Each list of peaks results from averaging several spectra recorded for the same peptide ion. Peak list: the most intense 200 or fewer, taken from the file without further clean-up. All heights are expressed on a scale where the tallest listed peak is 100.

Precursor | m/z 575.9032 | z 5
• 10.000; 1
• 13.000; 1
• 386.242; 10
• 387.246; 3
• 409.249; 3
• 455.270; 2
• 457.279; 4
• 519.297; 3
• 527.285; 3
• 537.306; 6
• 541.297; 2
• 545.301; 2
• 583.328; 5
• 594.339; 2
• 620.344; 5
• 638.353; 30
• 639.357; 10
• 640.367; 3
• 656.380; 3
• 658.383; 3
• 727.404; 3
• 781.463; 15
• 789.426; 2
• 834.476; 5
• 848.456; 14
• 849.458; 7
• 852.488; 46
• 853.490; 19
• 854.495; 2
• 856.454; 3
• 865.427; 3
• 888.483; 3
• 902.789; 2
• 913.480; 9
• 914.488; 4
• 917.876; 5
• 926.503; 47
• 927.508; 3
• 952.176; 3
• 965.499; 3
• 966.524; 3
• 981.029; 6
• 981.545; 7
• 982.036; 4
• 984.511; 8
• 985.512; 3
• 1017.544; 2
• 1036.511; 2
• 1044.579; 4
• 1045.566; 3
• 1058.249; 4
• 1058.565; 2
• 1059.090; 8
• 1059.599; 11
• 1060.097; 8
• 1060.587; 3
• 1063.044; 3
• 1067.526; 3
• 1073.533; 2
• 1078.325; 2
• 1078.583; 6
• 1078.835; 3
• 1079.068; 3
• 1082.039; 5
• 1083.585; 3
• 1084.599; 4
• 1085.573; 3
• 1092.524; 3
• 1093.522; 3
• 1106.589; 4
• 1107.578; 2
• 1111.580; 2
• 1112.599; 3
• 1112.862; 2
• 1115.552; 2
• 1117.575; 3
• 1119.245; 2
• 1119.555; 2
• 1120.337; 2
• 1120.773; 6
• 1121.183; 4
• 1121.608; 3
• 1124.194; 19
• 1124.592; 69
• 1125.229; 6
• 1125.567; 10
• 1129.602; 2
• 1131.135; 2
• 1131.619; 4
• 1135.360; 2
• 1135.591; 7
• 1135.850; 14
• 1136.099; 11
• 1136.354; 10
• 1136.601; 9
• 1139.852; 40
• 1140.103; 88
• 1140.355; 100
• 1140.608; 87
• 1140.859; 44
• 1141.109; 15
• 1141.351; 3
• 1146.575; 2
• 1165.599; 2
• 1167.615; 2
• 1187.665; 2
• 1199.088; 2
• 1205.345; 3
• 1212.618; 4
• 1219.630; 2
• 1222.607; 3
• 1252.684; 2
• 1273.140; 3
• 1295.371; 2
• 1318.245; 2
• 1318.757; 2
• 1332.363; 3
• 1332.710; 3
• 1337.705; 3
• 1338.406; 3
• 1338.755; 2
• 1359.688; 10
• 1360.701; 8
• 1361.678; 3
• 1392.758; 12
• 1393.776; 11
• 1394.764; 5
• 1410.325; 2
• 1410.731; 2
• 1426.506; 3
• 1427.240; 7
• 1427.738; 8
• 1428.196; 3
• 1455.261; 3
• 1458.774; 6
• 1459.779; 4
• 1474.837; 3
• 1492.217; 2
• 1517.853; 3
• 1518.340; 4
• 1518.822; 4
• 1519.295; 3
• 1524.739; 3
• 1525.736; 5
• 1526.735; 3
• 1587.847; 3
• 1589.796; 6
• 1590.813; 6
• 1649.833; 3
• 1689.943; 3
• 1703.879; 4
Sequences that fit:
#1 VNVGDKVSTGSLIM(+15.99)VFEVAGEAGAAAPAAK - 90%
Mods: oxidation on M14
Formula: C125H207N33O42S
Calculated monoisotopic mass: 2874.4797 Da
Intensity explained: 8%
From protein: Dihydrolipoyllysine-residue acetyltransferase component of pyruvate dehydrogenase complex (aceF, P06959)
Position in protein: 162-191
Explained peaks:
m/z 386.242: y4
m/z 1359.688: y15
m/z 913.480: y11
m/z 984.511: y12
m/z 1360.701: y15 isotope
m/z 1458.774: y16
m/z 914.488: y11 isotope
m/z 1459.779: y16 isotope
m/z 457.279: y5
m/z 1212.618: y14
m/z 1084.599: y13 isotope
m/z 656.380: y8
m/z 985.512: y12 isotope
m/z 1083.585: y13
m/z 966.524: y12-H2O
m/z 727.404: y9
m/z 856.454: y10
m/z 387.246: y4 isotope
m/z 1273.140: y27-H2O++
m/z 1252.684: b13-H2O
m/z 1165.599: b24-H2O++
m/z 1073.533: y23-H2O++

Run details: Sampled organism(s): Escherichia coli. Fragmented by HCD.